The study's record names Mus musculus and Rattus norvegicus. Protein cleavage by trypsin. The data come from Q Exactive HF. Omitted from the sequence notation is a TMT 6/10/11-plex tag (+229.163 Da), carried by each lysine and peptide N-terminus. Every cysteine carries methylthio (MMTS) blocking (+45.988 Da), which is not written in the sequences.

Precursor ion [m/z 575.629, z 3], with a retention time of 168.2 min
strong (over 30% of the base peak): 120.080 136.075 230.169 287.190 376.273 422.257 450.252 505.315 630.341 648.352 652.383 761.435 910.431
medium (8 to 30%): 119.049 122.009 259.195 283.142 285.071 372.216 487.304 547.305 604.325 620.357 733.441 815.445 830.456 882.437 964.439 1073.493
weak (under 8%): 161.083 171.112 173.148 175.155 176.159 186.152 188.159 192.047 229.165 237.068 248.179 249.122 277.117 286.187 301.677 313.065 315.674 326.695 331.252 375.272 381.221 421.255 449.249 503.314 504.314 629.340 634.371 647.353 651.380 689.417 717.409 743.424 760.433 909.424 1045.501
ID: GYPTICYFEK (confidence 99%)
Intensity explained: 86%
Cleavages seen: 9 of 9
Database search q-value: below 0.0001
Residues whose order the peaks leave open: none
Labelled peaks: 120.080 F immonium, 136.075 Y immonium, 230.169 intact tag, 249.122 FE-CO internal, 259.195 a_1, 277.117 FE internal, 285.071 CY-CO internal, 287.190 b_1, 313.065 CY internal, 326.695 y_3++, 376.273 y_1, 422.257 a_2, 450.252 b_2, 487.304 y_2-H2O, 505.315 y_2, 547.305 b_3, 620.357 a_4, 630.341 b_4-H2O, 634.371 y_3-H2O, 648.352 b_4, 652.383 y_3, 733.441 a_5, 743.424 b_5-H2O, 761.435 b_5, 815.445 y_4, 882.437 a_6, 910.431 b_6, 964.439 y_5, 1045.501 a_7, 1073.493 b_7